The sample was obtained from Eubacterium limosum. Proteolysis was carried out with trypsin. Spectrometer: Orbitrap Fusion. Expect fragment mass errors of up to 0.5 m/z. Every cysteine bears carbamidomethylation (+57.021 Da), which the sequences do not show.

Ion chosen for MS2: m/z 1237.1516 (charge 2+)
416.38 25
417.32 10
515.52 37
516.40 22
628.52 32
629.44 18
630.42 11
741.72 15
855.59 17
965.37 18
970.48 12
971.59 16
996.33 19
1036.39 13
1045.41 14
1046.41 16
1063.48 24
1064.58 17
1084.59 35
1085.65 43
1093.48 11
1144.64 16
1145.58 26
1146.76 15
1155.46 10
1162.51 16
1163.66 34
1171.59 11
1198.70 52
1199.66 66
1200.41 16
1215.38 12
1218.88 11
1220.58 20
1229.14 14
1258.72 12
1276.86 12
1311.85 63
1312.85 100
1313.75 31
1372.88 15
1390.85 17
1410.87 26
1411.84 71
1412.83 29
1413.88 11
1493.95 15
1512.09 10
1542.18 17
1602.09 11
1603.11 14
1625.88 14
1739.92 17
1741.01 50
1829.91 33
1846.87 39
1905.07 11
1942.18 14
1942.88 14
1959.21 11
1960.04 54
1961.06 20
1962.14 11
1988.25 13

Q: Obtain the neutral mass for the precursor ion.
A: First m/z − 1.00728, then × 2: 2472.289 Da.

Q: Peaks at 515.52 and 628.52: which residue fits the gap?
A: The gap is 113.00, which matches leucine or isoleucine (L/I), residue mass 113.08.

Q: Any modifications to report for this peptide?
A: No, there is none to report.

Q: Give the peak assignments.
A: 416.38 -> y_3 +QLR; 515.52 -> y_4 +V; 628.52 -> y_5 +I; 741.72 -> y_6 +L; 855.59 -> y_7 +N; 1084.59 -> y_9 +ND; 1198.70 -> y_10 +N; 1311.85 -> y_11 +L; 1410.87 -> y_12 +V; 1739.92 -> y_15 +DDV; 1063.48 -> b_10; 1162.51 -> b_11 +V; 1144.64 -> b_11-H2O; 1064.58 -> b_10 13C

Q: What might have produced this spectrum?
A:
* AGEVITYDDVVLNNDNLIVQLR (99%)

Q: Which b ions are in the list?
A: b10 and b11.

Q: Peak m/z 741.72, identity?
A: m/z 741.72 is due to y_6, that is, the last 6 residues (LIVQLR), charge 1+.